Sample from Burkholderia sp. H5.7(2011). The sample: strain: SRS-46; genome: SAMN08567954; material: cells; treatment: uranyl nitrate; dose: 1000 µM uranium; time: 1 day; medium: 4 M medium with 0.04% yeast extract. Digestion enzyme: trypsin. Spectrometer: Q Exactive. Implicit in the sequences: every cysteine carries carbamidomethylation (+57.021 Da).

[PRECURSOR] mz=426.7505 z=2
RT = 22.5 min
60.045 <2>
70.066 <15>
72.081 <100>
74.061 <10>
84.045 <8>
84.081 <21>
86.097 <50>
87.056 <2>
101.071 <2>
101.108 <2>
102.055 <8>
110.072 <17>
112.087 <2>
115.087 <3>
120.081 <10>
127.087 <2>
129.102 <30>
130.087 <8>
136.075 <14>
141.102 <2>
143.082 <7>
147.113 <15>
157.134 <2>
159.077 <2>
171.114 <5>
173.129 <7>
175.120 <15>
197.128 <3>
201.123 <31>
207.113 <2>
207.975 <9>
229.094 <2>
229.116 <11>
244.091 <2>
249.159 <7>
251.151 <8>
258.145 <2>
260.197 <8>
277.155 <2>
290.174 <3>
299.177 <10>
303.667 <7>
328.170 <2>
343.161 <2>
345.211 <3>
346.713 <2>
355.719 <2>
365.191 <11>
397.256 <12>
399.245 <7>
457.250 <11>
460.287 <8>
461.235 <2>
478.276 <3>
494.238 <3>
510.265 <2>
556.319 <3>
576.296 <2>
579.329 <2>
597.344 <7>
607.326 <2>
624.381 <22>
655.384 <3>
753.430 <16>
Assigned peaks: imm(V) at 72.081, imm(L/I) at 86.097, a2 at 201.123, y1-H2O at 129.102, y5 at 624.381, imm(K-NH3) at 84.081, imm(H) at 110.072, y6 at 753.430, y1 at 147.113, y3 at 397.256, b2 at 229.116, internal NIH at 365.191, internal IH at 251.151, imm(E) at 102.055, imm(E-H2O) at 84.045, y2 at 260.197, y1-NH3 at 130.087, internal ENIH at 494.238, internal NIHL at 478.276, internal EN at 244.091, imm(N) at 87.056, b3 at 343.161, imm(K) at 101.108
Peptide call: VENIHLK, 99%
PTMs: none
Molecular formula: C38H65N11O11
Monoisotopic mass: 851.4865 Da
Share of listed intensity explained: 66%
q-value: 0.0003
Measured neutral mass: 851.486 Da
Order not fixed by the main ion series: none